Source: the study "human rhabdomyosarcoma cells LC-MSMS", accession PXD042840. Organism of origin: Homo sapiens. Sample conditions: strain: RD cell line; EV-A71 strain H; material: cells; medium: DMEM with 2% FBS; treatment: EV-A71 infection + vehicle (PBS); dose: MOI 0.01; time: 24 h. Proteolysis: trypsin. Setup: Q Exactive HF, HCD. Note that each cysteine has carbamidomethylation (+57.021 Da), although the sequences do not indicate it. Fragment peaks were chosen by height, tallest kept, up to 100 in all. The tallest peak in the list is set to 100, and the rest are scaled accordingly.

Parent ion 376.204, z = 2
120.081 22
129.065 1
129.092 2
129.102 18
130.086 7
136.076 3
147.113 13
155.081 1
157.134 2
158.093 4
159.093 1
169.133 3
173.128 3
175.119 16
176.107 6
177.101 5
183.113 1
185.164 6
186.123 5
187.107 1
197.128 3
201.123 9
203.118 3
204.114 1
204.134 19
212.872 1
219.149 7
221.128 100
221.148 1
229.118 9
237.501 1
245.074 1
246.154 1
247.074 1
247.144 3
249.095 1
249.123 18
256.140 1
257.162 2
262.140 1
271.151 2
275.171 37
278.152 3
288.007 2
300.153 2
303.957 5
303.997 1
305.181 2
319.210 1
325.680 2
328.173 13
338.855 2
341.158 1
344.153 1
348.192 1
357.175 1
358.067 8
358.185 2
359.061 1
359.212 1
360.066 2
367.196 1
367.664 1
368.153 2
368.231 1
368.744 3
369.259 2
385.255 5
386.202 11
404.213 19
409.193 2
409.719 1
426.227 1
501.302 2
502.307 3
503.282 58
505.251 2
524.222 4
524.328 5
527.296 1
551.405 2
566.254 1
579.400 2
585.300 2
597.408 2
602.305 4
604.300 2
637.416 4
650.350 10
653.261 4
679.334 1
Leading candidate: TFVEAGK [99%]
PTMs: none
Share of listed intensity explained: 68%
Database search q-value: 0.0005
Protein match: BRCA2 and CDKN1A-interacting protein (BCCIP, Q9P287)
Residues: 225-231
Stretches of unproven order: none
Annotation: imm(F) at 120.081, internal AG at 129.065, y1-H2O at 129.102, y1-NH3 at 130.086, y1 at 147.113, y2-H2O at 186.123, y2-NH3 at 187.107, internal VE-CO at 201.123, y2 at 204.134, internal FV-CO at 219.149, a2 at 221.128, internal VE at 229.118, internal FV at 247.144, b2 at 249.123, y3-H2O at 257.162, y3 at 275.171, internal VEA at 300.153, y6²⁺ at 325.680, b3 at 348.192, internal VEAG at 357.175, precursor-H2O²⁺ at 367.196, y4-H2O at 386.202, y4 at 404.213, y5 at 503.282, y6 at 650.350